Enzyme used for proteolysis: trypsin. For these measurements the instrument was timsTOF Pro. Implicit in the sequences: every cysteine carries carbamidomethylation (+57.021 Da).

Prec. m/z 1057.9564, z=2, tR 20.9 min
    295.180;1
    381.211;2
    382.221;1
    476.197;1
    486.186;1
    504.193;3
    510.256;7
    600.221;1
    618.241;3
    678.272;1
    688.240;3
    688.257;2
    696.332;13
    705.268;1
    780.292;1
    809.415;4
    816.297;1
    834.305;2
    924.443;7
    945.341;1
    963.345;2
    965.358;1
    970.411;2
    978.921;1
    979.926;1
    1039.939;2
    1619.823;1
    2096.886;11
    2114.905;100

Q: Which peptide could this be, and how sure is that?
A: ASSEENSEEDIDIWESFK, 0.99

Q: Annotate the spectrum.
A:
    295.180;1 none
    381.211;2 y3
    382.221;1 none
    476.197;1 a5
    486.186;1 b5-H2O
    504.193;3 b5
    510.256;7 y4
    600.221;1 b6-H2O
    618.241;3 b6
    678.272;1 none
    688.240;3 b7-NH3
    688.257;2 none
    696.332;13 y5
    705.268;1 b7
    780.292;1 none
    809.415;4 y6
    816.297;1 b8-H2O
    834.305;2 b8
    924.443;7 y7
    945.341;1 b9-H2O
    963.345;2 b9
    965.358;1 none
    970.411;2 y16-NH3++
    978.921;1 y16++
    979.926;1 none
    1039.939;2 none
    1619.823;1 none
    2096.886;11 none
    2114.905;100 precursor

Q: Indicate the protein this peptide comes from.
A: Uncharacterized SVF1-like protein YLR225C (YLR225C, Q05948), residues 107 to 124.

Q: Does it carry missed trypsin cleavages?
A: Count: 0.

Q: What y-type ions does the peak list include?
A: y3, y4, y5, y6, y7 and y16.

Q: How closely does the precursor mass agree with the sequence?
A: Since the calculated m/z is 1057.9555, the error works out to +0.9 ppm.